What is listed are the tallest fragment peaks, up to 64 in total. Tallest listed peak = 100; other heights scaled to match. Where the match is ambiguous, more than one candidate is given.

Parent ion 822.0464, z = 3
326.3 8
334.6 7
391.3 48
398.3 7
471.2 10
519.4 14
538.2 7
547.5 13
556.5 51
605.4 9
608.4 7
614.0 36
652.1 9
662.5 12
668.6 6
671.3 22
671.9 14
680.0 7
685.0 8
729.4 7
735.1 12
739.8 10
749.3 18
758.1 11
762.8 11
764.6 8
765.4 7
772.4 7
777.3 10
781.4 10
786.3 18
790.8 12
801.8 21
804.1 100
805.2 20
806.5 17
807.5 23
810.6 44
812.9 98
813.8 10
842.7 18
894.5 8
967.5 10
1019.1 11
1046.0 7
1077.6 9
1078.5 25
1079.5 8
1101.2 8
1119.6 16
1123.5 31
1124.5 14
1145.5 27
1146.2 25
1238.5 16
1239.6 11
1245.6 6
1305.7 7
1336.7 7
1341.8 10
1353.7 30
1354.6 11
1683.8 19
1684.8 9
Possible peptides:
1. ARAESHLENDDDNTDIHRAER: high
PTMs: none
Intensity explained: 41%
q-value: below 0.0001
Protein: ATP synthase epsilon chain (atpC, A6QIU6)
Protein positions: 99-119
Species: Staphylococcus aureus
Residues whose order the peaks leave open: A1-E4, S5-H6, L7-E8, N9-D10, N13-D15, R18-E20
Ion assignments:
* 556.5 = y9++
* 391.3 = y6++
* 614.0 = y10++
* 1123.5 = b10+
* 1353.7 = b12+
* 1145.5 = b20++
* 671.3 = y11++
* 1683.8 = b15+
* 842.7 = b15++
* 786.3 = y13++
* 1238.5 = b11+
* 1124.5 = b10+ isotope
* 662.5 = y11-H2O++
* 1239.6 = b11+ isotope
* 1354.6 = b12+ isotope
* 1019.1 = y17++
* 967.5 = b17++
* 781.4 = y6+
* 1341.8 = y11+
* 652.1 = b6+
* 1684.8 = b15+ isotope
* 894.5 = b8+
* 764.6 = y6-NH3+
* 334.6 = y5++
* 680.0 = y17+++
* 1336.7 = b12-NH3+

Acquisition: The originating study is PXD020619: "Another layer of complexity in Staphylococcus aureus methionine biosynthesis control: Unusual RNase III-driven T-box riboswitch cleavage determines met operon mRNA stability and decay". Sample source (organism): Staphylococcus aureus subsp. aureus str. Newman. The peptides result from digestion with trypsin. Fragmentation was carried out by CID. The fragment scans are low resolution (about ±0.5 m/z).